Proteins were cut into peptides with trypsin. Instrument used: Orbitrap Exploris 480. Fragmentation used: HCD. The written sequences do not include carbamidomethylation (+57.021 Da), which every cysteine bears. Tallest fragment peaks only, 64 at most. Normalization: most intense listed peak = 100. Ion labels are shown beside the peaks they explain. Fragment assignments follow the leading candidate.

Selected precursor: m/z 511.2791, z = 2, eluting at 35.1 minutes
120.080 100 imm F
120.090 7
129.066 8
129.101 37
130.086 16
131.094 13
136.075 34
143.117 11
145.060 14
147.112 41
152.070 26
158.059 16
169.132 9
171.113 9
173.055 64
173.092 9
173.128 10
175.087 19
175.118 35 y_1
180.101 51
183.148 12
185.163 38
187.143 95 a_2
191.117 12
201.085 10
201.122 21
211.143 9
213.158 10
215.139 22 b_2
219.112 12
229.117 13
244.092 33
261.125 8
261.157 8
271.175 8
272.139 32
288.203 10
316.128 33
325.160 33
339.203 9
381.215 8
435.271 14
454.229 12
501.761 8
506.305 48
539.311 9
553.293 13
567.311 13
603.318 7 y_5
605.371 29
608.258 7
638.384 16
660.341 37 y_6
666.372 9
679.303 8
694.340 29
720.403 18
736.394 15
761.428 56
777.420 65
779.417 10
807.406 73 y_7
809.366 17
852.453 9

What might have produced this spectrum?
TLFGNLNSR - 90%